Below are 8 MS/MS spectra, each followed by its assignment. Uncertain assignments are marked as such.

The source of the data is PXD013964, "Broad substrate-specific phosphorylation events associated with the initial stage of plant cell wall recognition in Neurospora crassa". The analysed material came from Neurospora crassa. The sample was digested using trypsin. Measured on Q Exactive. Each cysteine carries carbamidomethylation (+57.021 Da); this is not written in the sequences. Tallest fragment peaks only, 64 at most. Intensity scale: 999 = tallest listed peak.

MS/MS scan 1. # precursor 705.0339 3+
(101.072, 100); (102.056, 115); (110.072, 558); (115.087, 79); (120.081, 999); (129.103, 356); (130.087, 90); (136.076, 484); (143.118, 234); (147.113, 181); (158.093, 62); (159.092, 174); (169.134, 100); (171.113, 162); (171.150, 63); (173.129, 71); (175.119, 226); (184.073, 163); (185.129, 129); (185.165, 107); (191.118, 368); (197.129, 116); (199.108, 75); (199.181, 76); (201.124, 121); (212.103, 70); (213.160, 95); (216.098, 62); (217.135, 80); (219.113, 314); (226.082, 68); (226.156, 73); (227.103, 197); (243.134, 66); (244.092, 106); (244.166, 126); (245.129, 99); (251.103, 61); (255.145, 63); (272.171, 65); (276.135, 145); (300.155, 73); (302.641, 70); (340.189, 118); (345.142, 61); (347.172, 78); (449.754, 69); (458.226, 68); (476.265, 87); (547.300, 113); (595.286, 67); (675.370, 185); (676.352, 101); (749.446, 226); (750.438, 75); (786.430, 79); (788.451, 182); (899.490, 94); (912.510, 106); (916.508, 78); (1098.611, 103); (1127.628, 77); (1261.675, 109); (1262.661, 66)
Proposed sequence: GLENPELVYSVYPHALVGR (0.90)
Molecular formula: C97H149N25O28; Calculated monoisotopic mass: 2112.1004 Da; Precursor mass error: -9.7 ppm; Backbone bonds with an ion: 7 of 18; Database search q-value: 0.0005; Residues the ladder does not order: G1-L2, N4-V8, S10-V11, P13-G18
Matched peaks:
y1	175.119
y7	749.446
y8	912.510
y10	1098.611
y11	1261.675
b2	171.113
b3	300.155
y1-NH3	158.093
a2	143.118
internal PEL	340.189
E immonium	102.056
H immonium	110.072
Y immonium	136.076

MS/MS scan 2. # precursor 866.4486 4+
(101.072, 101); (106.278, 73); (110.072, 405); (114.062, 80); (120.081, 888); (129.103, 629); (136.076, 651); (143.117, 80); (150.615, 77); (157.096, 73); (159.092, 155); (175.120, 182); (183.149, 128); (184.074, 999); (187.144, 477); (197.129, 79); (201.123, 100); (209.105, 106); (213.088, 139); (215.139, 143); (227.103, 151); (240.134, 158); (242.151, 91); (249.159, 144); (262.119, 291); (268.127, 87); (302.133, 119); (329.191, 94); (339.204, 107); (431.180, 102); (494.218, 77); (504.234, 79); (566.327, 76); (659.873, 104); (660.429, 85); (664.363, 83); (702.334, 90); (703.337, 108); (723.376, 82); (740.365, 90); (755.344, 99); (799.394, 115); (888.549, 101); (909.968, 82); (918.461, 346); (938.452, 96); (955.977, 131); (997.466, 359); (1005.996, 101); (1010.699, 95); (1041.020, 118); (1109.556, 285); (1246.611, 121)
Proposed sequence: FSPEKVDVMIVHAVSLLDELDKELNTYAMR (0.60)
Matched peaks:
y1	175.120
y6	755.344
y8	997.466
y13^2+	799.394
y16^2+	955.977
y18^2+	1041.020
y19^2+	1109.556
y4-NH3^2+	262.119
H immonium	110.072
F immonium	120.081
Y immonium	136.076

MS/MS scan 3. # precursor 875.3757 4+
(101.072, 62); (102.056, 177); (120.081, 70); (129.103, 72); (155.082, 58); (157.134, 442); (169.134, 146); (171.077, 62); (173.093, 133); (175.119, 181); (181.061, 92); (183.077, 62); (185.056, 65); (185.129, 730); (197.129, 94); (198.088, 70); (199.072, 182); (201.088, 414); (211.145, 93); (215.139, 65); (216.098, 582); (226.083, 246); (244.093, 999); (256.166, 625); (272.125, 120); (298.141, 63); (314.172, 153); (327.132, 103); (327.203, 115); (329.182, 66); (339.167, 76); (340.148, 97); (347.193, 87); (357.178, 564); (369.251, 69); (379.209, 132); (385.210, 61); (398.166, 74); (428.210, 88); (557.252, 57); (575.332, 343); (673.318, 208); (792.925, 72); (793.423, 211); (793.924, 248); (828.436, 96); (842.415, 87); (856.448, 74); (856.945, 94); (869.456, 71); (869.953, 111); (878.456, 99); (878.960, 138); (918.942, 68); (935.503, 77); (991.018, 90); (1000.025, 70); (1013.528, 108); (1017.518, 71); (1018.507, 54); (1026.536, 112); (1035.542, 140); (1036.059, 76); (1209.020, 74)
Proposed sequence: ALALAEAESQPVTESEAAHDEHEDS(ph)GAPNDAEK (0.25) or ALALAEAESQPVTES(ph)EAAHDEHEDSGAPNDAEK (0.20) or ALALAEAESQPVT(ph)ESEAAHDEHEDSGAPNDAEK (0.15)
The fragments leave the site open.
Matched peaks under the best match:
y3	347.193
y6	673.318
b2	185.129
b3	256.166
b4	369.251
b9	856.448
y1-H2O	129.103
y3-H2O	329.182
y23-H3PO4^2+	1209.020
a2	157.134
internal AEA	272.125
internal LAE	314.172
internal PND	327.132
internal ALAE	385.210
internal APND	398.166
Q immonium	101.072
E immonium	102.056

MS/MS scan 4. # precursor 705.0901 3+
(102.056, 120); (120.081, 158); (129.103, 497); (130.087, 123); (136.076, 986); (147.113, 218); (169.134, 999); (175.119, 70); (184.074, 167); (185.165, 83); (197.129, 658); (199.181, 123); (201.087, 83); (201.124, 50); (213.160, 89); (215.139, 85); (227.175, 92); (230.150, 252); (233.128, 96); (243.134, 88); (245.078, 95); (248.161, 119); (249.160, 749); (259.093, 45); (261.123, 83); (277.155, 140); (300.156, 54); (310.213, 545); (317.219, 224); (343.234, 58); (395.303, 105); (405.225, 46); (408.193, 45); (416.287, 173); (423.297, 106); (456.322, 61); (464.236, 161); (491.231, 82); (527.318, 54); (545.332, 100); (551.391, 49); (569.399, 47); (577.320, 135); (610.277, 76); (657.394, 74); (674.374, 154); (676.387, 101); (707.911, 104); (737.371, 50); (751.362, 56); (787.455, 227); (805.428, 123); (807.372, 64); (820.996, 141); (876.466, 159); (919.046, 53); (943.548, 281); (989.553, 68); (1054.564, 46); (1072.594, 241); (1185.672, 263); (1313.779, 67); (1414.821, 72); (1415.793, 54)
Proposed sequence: YLPVLITKLEGVLEEVGLK (0.99)
Molecular formula: C100H169N21O28; Calculated monoisotopic mass: 2112.2446 Da; Precursor mass error: +1.8 ppm; Backbone bonds with an ion: 13 of 18; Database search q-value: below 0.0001; Residues the ladder does not order: Y1-L2, P3-V4, G11-V12, G17-L18
Matched peaks:
y1	147.113
y3	317.219
y4	416.287
y5	545.332
y6	674.374
y7	787.455
y9	943.548
y10	1072.594
y11	1185.672
y12	1313.779
y12^2+	657.394
y13	1414.821
y13^2+	707.911
y15^2+	820.996
y17^2+	919.046
b2	277.155
y1-H2O	129.103
y1-NH3	130.087
y5-H2O	527.318
a2	249.160
internal PV-CO	169.134
internal VL-CO	185.165
internal PV	197.129
internal LI-CO	199.181
internal VL	213.160
internal IT	215.139
internal LI	227.175
internal TK	230.150
internal LE	243.134
internal EE	259.093
internal LEG	300.156
internal LPV	310.213
internal ITK	343.234
internal LPVL	423.297
internal LITK	456.322
E immonium	102.056
Y immonium	136.076

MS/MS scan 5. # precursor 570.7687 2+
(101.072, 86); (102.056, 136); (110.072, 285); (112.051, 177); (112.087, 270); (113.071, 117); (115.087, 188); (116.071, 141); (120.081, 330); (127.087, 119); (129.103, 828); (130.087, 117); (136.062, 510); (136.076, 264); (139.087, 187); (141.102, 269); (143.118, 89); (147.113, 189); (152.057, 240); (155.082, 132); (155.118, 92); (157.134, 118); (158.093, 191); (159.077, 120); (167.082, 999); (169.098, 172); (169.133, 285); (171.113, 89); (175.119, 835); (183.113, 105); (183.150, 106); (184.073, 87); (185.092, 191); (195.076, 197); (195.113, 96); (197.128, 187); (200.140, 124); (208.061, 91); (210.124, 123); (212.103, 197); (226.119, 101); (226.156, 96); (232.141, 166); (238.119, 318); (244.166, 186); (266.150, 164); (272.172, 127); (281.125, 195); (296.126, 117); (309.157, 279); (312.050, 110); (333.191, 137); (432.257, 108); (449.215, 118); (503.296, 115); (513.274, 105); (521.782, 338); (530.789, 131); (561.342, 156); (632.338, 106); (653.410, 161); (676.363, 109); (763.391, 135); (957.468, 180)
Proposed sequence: LS(ph)PSDALTTR (0.90)
Molecular formula: C44H78N13O20P; Calculated monoisotopic mass: 1139.5224 Da; Precursor mass error: +0.4 ppm; Backbone bonds with an ion: 4 of 9; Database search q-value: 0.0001; Residues the ladder does not order: L1-P3, A6-T9
Matched peaks:
y1	175.119
y5	561.342
y6	676.363
y7	763.391
y1-NH3	158.093
b2-H3PO4	183.113
p-H3PO4^2+	521.782
R-NH3 immonium	112.087

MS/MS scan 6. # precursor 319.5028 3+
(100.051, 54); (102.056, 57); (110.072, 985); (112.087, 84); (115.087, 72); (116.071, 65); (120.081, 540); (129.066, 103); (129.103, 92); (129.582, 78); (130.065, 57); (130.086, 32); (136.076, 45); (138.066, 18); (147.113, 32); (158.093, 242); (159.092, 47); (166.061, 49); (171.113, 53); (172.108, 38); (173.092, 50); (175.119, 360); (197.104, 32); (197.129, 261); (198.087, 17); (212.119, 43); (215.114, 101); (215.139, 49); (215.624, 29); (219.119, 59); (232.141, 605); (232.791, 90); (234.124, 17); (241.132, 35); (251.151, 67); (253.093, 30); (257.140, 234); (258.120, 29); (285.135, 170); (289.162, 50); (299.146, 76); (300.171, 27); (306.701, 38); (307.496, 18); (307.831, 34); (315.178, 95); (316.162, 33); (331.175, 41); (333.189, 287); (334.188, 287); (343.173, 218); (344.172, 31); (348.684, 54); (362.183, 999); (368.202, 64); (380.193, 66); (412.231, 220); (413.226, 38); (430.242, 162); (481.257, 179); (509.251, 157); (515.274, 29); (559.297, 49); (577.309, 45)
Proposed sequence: EIHFPTGR (0.99)
Molecular formula: C43H65N13O12; Calculated monoisotopic mass: 955.4876 Da; Precursor mass error: -1.0 ppm; Backbone bonds with an ion: 5 of 7; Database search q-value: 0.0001; Residues the ladder does not order: E1-H3
Matched peaks:
y1	175.119
y2	232.141
y3	333.189
y4	430.242
y4^2+	215.624
y5	577.309
y5^2+	289.162
b3	380.193
y1-NH3	158.093
y2-NH3	215.114
y3-H2O	315.178
y3-NH3	316.162
y4-H2O	412.231
y5-H2O	559.297
y6-H2O^2+	348.684
b3-H2O	362.183
b4-H2O	509.251
a1	102.056
a2	215.139
internal IH	251.151
internal HF-CO	257.140
internal HF	285.135
H immonium	110.072
R-NH3 immonium	112.087
F immonium	120.081

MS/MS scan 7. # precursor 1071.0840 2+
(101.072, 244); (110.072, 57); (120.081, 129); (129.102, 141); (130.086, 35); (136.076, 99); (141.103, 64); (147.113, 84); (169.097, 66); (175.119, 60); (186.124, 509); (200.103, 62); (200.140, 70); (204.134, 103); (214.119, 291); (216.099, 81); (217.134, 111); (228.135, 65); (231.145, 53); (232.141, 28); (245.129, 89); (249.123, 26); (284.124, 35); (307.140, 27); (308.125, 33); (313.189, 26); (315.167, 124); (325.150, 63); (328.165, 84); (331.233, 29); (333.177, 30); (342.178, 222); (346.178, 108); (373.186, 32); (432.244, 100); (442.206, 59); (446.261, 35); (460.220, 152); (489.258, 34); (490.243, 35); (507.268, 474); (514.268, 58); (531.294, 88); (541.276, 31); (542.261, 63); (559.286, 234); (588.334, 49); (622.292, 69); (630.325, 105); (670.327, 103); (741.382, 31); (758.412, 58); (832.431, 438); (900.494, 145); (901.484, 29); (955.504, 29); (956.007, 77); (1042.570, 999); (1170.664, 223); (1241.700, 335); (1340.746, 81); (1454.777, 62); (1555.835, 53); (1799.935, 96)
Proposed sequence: NVQPFTNVAKPIPIDQFGR (0.99)
Molecular formula: C98H153N27O27; Calculated monoisotopic mass: 2140.1429 Da; Precursor mass error: +4.9 ppm; Backbone bonds with an ion: 10 of 18; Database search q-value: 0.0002; Residues the ladder does not order: N1-V2, P4-V8, P11-I12, P13-I14, Q16-F17
Matched peaks:
y1	175.119
y2	232.141
y4	507.268
y5	622.292
y7	832.431
y9	1042.570
y10	1170.664
y11	1241.700
y16^2+	900.494
b2	214.119
b3	342.178
b17^2+	955.504
y4-H2O	489.258
y4-NH3	490.243
y17-NH3^2+	956.007
b3-NH3	325.150
b6-NH3	670.327
a2	186.124
internal AK	200.140
internal TN	216.099
internal PF-CO	217.134
internal VQ	228.135
internal PF	245.129
internal FT	249.123
internal TNV	315.167
internal PFT-H2O	328.165
internal PFT	346.178
internal QPF	373.186
internal PFTN	460.220
internal PFTNV	559.286
internal PFTNVA	630.325
Q immonium	101.072
F immonium	120.081

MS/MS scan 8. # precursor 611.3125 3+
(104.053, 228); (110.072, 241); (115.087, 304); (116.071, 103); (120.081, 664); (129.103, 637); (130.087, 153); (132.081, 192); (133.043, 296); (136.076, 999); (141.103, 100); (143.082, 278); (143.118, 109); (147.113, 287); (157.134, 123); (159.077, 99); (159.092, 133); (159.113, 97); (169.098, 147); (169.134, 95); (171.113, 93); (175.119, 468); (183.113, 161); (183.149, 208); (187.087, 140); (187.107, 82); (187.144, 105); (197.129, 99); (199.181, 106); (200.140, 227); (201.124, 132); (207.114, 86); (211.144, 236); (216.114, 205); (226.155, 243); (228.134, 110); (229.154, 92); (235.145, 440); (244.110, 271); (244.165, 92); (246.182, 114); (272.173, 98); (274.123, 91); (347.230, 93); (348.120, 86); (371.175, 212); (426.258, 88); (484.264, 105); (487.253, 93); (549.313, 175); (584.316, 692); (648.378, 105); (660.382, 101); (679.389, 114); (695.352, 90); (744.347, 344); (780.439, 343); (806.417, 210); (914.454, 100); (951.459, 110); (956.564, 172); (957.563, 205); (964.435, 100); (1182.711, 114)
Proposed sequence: YVPLCLATGICPNTPR (0.90)
Molecular formula: C80H130N22O23S2; Calculated monoisotopic mass: 1830.9121 Da; Precursor mass error: +2.0 ppm; Backbone bonds with an ion: 5 of 15; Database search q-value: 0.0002; Residues the ladder does not order: Y1-T8, G9-I10, P12-T14
Matched peaks:
y1	175.119
y2	272.173
y5	584.316
y6	744.347
y8	914.454
a2	235.145
internal PLC	371.175
C(cam) immonium	133.043
Y immonium	136.076